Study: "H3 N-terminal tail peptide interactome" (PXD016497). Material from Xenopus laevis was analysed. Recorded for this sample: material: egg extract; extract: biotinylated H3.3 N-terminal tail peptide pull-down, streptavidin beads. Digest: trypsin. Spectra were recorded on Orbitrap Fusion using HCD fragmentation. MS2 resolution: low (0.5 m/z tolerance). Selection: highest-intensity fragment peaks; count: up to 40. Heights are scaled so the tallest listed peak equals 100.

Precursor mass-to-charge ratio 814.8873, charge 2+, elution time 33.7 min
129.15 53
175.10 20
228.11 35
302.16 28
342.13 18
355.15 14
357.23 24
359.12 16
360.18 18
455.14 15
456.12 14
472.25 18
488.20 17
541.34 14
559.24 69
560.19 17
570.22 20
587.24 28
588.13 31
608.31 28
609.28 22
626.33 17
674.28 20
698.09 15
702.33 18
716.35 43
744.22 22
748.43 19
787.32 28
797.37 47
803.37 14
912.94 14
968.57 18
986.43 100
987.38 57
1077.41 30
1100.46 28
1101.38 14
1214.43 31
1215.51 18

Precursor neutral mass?
Using (m/z − 1.00728) × 2, the mass is 1627.760 Da.

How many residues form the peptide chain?
Residues: 15.

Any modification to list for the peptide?
None.

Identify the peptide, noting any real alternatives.
IGMLNNPSQDPSAER (very strong, 99%)

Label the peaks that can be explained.
y9: 986.43
y5: 559.24
y9 13C: 987.38
y11: 1214.43
y10: 1100.46
b3: 302.16
y3-H2O: 357.23
y6: 674.28
y1: 175.10
y11 13C: 1215.51
b6-NH3: 626.33
y5 13C: 560.19
y10 13C: 1101.38
y5-H2O: 541.34

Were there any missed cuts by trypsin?
Missed cleavages: none.

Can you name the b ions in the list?
b3.